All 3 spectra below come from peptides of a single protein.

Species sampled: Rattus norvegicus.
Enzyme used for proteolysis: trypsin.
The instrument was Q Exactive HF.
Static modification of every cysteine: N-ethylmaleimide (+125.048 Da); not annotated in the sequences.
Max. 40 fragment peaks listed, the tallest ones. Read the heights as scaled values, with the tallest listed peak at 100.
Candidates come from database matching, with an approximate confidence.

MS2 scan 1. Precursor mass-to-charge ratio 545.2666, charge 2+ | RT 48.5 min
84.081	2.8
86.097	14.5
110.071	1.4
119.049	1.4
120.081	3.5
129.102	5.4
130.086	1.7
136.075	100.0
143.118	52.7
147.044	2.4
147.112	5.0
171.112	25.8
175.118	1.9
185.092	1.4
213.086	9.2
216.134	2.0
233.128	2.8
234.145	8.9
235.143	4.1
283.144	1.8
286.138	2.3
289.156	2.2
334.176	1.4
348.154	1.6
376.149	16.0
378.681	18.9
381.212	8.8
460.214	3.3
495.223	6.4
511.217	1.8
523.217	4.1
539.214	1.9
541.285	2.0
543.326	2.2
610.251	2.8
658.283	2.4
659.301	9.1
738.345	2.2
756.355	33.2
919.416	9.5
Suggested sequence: AVYPDYFSK
Probability correct: 99%
Interpreted peaks:
84.081	2.8 "K-17 immonium"
86.097	14.5 "n/a"
110.071	1.4 "n/a"
119.049	1.4 "n/a"
120.081	3.5 "F immonium"
129.102	5.4 "y1-18"
130.086	1.7 "y1-17"
136.075	100.0 "Y immonium"
143.118	52.7 "a2"
147.044	2.4 "n/a"
147.112	5.0 "y1"
171.112	25.8 "b2"
175.118	1.9 "n/a"
185.092	1.4 "internal-PD-28"
213.086	9.2 "internal-PD"
216.134	2.0 "y2-18"
233.128	2.8 "n/a"
234.145	8.9 "y2"
235.143	4.1 "n/a"
283.144	1.8 "n/a"
286.138	2.3 "n/a"
289.156	2.2 "n/a"
334.176	1.4 "b3"
348.154	1.6 "n/a"
376.149	16.0 "internal-YPD"
378.681	18.9 "y6^2+"
381.212	8.8 "y3"
460.214	3.3 "y7^2+"
495.223	6.4 "n/a"
511.217	1.8 "n/a"
523.217	4.1 "internal-PDYF"
539.214	1.9 "internal-YPDY"
541.285	2.0 "n/a"
543.326	2.2 "n/a"
610.251	2.8 "internal-PDYFS"
658.283	2.4 "n/a"
659.301	9.1 "y5"
738.345	2.2 "y6-18"
756.355	33.2 "y6"
919.416	9.5 "y7"

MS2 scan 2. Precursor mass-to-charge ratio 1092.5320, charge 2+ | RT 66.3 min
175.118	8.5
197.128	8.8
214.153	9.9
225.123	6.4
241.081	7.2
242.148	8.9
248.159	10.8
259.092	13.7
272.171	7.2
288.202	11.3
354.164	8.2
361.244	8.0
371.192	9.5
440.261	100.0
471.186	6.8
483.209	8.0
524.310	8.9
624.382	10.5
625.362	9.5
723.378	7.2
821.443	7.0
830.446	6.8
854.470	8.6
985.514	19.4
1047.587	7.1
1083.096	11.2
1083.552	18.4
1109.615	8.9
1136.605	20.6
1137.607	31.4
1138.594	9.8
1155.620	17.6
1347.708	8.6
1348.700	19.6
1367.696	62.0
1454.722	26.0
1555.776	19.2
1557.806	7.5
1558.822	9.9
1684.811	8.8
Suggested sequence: QLEEETSPDGIMTEALPPAR
Probability correct: 99%
Interpreted peaks:
175.118	8.5 "y1"
197.128	8.8 "n/a"
214.153	9.9 "a2"
225.123	6.4 "b2-17"
241.081	7.2 "internal-EE-18"
242.148	8.9 "b2"
248.159	10.8 "n/a"
259.092	13.7 "internal-EE"
272.171	7.2 "n/a"
288.202	11.3 "n/a"
354.164	8.2 "b3-17"
361.244	8.0 "n/a"
371.192	9.5 "b3"
440.261	100.0 "y4"
471.186	6.8 "n/a"
483.209	8.0 "b4-17"
524.310	8.9 "n/a"
624.382	10.5 "y6"
625.362	9.5 "n/a"
723.378	7.2 "n/a"
821.443	7.0 "n/a"
830.446	6.8 "n/a"
854.470	8.6 "y8"
985.514	19.4 "y9"
1047.587	7.1 "n/a"
1083.096	11.2 "n/a"
1083.552	18.4 "n/a"
1109.615	8.9 "n/a"
1136.605	20.6 "n/a"
1137.607	31.4 "y11-18"
1138.594	9.8 "y11-17"
1155.620	17.6 "y11"
1347.708	8.6 "n/a"
1348.700	19.6 "n/a"
1367.696	62.0 "y13"
1454.722	26.0 "y14"
1555.776	19.2 "y15"
1557.806	7.5 "n/a"
1558.822	9.9 "n/a"
1684.811	8.8 "y16"

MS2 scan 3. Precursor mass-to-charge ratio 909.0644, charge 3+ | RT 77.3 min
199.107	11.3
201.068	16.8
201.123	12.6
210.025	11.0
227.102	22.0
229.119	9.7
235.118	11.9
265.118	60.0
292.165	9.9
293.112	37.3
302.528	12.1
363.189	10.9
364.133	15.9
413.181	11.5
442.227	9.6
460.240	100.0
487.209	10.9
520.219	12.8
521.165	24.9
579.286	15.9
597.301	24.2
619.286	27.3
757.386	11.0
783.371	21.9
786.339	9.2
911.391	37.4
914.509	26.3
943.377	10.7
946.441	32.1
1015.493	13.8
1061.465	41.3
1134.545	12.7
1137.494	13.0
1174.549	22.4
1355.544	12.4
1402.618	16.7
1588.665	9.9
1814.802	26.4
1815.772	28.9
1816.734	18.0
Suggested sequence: YECYKVPEWCLDYWHPSEK
Probability correct: 99%
Interpreted peaks:
199.107	11.3 "internal-PE-28"
201.068	16.8 "n/a"
201.123	12.6 "internal-LD-28"
210.025	11.0 "n/a"
227.102	22.0 "internal-PE"
229.119	9.7 "internal-LD"
235.118	11.9 "internal-HP"
265.118	60.0 "a2"
292.165	9.9 "internal-YK"
293.112	37.3 "b2"
302.528	12.1 "n/a"
363.189	10.9 "y3"
364.133	15.9 "n/a"
413.181	11.5 "internal-PEW"
442.227	9.6 "y4-18"
460.240	100.0 "y4"
487.209	10.9 "internal-YWH"
520.219	12.8 "internal-CYK"
521.165	24.9 "b3"
579.286	15.9 "y5-18"
597.301	24.2 "y5"
619.286	27.3 "internal-CYKV"
757.386	11.0 "n/a"
783.371	21.9 "y6"
786.339	9.2 "y11-17^2+"
911.391	37.4 "b6"
914.509	26.3 "n/a"
943.377	10.7 "n/a"
946.441	32.1 "y7"
1015.493	13.8 "n/a"
1061.465	41.3 "y8"
1134.545	12.7 "n/a"
1137.494	13.0 "b8"
1174.549	22.4 "y9"
1355.544	12.4 "n/a"
1402.618	16.7 "y10"
1588.665	9.9 "y11"
1814.802	26.4 "y13"
1815.772	28.9 "n/a"
1816.734	18.0 "n/a"

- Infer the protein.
  NADH dehydrogenase [ubiquinone] 1 beta subcomplex subunit 9 (Ndufb9, B5DER0).

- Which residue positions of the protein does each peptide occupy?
  YECYKVPEWCLDYWHPSEK (94-112), AVYPDYFSK (113-121), QLEEETSPDGIMTEALPPAR (139-158).

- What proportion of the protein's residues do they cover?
  They cover 48 of 179 residues (27%).